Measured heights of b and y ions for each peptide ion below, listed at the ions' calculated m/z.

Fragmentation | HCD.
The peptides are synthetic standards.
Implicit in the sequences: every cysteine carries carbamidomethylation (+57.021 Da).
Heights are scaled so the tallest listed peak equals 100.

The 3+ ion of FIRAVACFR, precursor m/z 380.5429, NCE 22
175.119 [5.0] [y1]; 209.134 [2.0] [b3^2]; 241.613 [9.0] [y3^2]; 244.653 [5.0] [b4^2]; 261.160 [3.0] [b2];
277.131 [12.0] [y4^2]; 294.187 [9.0] [b5^2]; 322.187 [27.0] [y2]; 329.705 [4.0] [b6^2]; 417.261 [4.0] [b3];
440.235 [82.0] [y7^2]; 482.218 [61.0] [y3]; 488.298 [22.0] [b4]; 496.777 [100.0] [y8^2]; 553.255 [72.0] [y4];
587.366 [29.0] [b5]; 652.324 [2.0] [y5]; 658.404 [14.0] [b6]; 723.361 [1.0] [y6]; 818.434 [1.0] [b7]

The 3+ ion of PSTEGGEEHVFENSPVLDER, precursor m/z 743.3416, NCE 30
175.119 [18.0] [y1]; 185.092 [50.0] [b2]; 286.140 [8.0] [b3]; 304.162 [97.0] [y2]; 364.701 [24.0] [y6^2];
415.182 [16.0] [b4]; 419.188 [12.0] [y3]; 462.688 [88.0] [b9^2]; 512.223 [32.0] [b10^2]; 532.273 [16.0] [y4];
585.757 [8.0] [b11^2]; 631.341 [7.0] [y5]; 650.278 [19.0] [b12^2]; 658.268 [3.0] [b7]; 721.357 [16.0] [y12^2];
728.394 [85.0] [y6]; 750.815 [12.0] [b14^2]; 785.878 [9.0] [y13^2]; 787.310 [22.0] [b8]; 815.426 [33.0] [y7];
848.876 [2.0] [b16^2]; 878.910 [10.0] [y15^2]; 907.421 [49.0] [y16^2]; 924.369 [23.0] [b9]; 929.469 [44.0] [y8];
962.932 [15.0] [b18^2]; 971.943 [28.0] [y17^2]; 1022.466 [63.0] [y18^2]; 1058.511 [44.0] [y9]; 1065.982 [71.0] [y19^2];
1170.506 [3.0] [b11]; 1205.580 [100.0] [y10]; 1299.549 [3.0] [b12]; 1304.648 [19.0] [y11]; 1441.707 [3.0] [y12]

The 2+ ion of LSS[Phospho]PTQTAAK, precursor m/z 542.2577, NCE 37
147.113 [50.0] [y1]; 201.123 [28.0] [b2]; 218.150 [31.0] [y2]; 289.187 [21.0] [y3]; 358.701 [24.0] [y7^2];
368.122 [9.0] [b3]; 390.235 [46.0] [y4]; 518.293 [30.0] [y5]; 619.341 [39.0] [y6]; 716.394 [100.0] [y7];
883.392 [8.0] [y8]; 970.424 [14.0] [y9]

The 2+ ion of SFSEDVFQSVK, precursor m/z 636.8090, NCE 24
147.113 [6.0] [y1]; 235.108 [44.0] [b2]; 246.181 [2.0] [y2]; 322.140 [11.0] [b3]; 333.213 [10.0] [y3];
451.182 [2.0] [b4]; 461.272 [7.0] [y4]; 519.759 [9.0] [y9^2]; 566.209 [4.0] [b5]; 593.293 [5.0] [y10^2];
608.340 [25.0] [y5]; 665.278 [3.0] [b6]; 707.409 [11.0] [y6]; 812.346 [1.0] [b7]; 822.436 [31.0] [y7];
940.405 [2.0] [b8]; 951.478 [19.0] [y8]; 1038.510 [100.0] [y9]

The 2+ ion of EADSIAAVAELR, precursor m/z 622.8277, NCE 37
175.119 [17.0] [y1]; 201.087 [10.0] [b2]; 288.203 [30.0] [y2]; 316.114 [5.0] [b3]; 403.146 [5.0] [b4];
417.246 [5.0] [y3]; 488.283 [17.0] [y4]; 587.351 [21.0] [y5]; 658.388 [39.0] [y6]; 729.425 [100.0] [y7];
842.509 [14.0] [y8]; 929.541 [12.0] [y9]; 1044.568 [12.0] [y10]

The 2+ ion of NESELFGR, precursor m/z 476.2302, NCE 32
175.119 [6.0] [y1]; 232.140 [19.0] [y2]; 244.093 [20.0] [b2]; 331.125 [3.0] [b3]; 379.209 [35.0] [y3];
492.293 [35.0] [y4]; 621.336 [30.0] [y5]; 708.367 [100.0] [y6]; 837.410 [8.0] [y7]

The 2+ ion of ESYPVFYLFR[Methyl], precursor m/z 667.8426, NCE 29
189.135 [4.0] [y1]; 217.082 [11.0] [b2]; 336.203 [6.0] [y2]; 380.145 [2.0] [b3]; 449.287 [11.0] [y3];
478.274 [43.0] [y7^2]; 559.805 [14.0] [y8^2]; 612.350 [24.0] [y4]; 759.419 [66.0] [y5]; 858.487 [23.0] [y6];
955.540 [100.0] [y7]; 1118.603 [5.0] [y8]

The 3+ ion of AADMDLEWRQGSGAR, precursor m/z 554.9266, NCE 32
143.081 [15.0] [b2]; 175.119 [4.0] [y1]; 258.108 [16.0] [b3]; 366.199 [3.0] [y7^2]; 447.231 [2.0] [y5];
459.239 [21.0] [y8^2]; 523.760 [12.0] [y9^2]; 575.290 [3.0] [y6]; 580.302 [35.0] [y10^2]; 637.815 [47.0] [y11^2];
703.336 [43.0] [y12^2]; 760.849 [100.0] [y13^2]; 796.368 [19.0] [y14^2]

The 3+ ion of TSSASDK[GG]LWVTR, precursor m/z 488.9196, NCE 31
175.119 [11.0] [y1]; 189.087 [22.0] [b2]; 276.119 [1.0] [b3]; 276.167 [26.0] [y2]; 281.161 [3.0] [y4^2];
337.703 [2.0] [y5^2]; 347.156 [1.0] [b4]; 375.235 [60.0] [y3]; 458.772 [8.0] [y6^2]; 516.285 [3.0] [y7^2];
549.215 [2.0] [b6]; 559.801 [14.0] [y8^2]; 561.314 [100.0] [y4]; 595.320 [4.0] [y9^2]; 638.836 [11.0] [y10^2];
674.398 [33.0] [y5]; 682.352 [7.0] [y11^2]; 791.353 [5.0] [b7]; 904.437 [5.0] [b8]; 916.536 [6.0] [y6];
1031.563 [6.0] [y7]; 1118.595 [7.0] [y8]

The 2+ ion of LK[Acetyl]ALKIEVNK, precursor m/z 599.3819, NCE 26
147.113 [19.0] [y1]; 261.156 [27.0] [y2]; 284.197 [63.0] [b2]; 355.234 [39.0] [b3]; 360.224 [15.0] [y3];
419.773 [1.0] [b7^2]; 457.787 [8.0] [y8^2]; 468.318 [12.0] [b4]; 469.308 [3.0] [b8^2]; 489.267 [10.0] [y4];
526.329 [6.0] [b9^2]; 542.840 [49.0] [y9^2]; 596.413 [3.0] [b5]; 602.351 [16.0] [y5]; 709.497 [9.0] [b6];
730.446 [20.0] [y6]; 838.540 [19.0] [b7]; 843.530 [24.0] [y7]; 914.567 [100.0] [y8]; 937.608 [24.0] [b8];
1051.651 [16.0] [b9]; 1084.672 [3.0] [y9]

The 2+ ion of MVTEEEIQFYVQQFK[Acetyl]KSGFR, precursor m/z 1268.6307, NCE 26
175.119 [20.0] [y1]; 379.209 [29.0] [y3]; 461.206 [6.0] [b4]; 466.241 [54.0] [y4]; 590.249 [21.0] [b5];
594.336 [41.0] [y5]; 719.292 [75.0] [b6]; 764.441 [29.0] [y6]; 832.376 [55.0] [b7]; 852.946 [24.0] [y13^2];
909.489 [30.0] [y14^2]; 911.510 [30.0] [y7]; 960.434 [34.0] [b8]; 974.010 [33.0] [y15^2]; 1038.531 [42.0] [y16^2];
1039.568 [39.0] [y8]; 1103.052 [23.0] [y17^2]; 1107.503 [43.0] [b9]; 1153.576 [73.0] [y18^2]; 1167.627 [82.0] [y9];
1266.695 [78.0] [y10]; 1270.566 [29.0] [b10]; 1369.634 [21.0] [b11]; 1429.759 [100.0] [y11]; 1576.827 [79.0] [y12];
1704.886 [75.0] [y13]; 1817.970 [7.0] [y14]

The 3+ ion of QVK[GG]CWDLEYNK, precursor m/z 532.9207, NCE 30
147.113 [16.0] [y1]; 228.134 [12.0] [b2]; 261.156 [38.0] [y2]; 333.676 [11.0] [y5^2]; 424.219 [67.0] [y3];
470.272 [17.0] [b3]; 553.262 [87.0] [y4]; 564.245 [2.0] [y8^2]; 630.303 [3.0] [b4]; 666.346 [100.0] [y5];
685.314 [19.0] [y9^2]; 734.848 [3.0] [y10^2]; 781.373 [76.0] [y6]; 967.452 [21.0] [y7]; 1127.483 [6.0] [y8]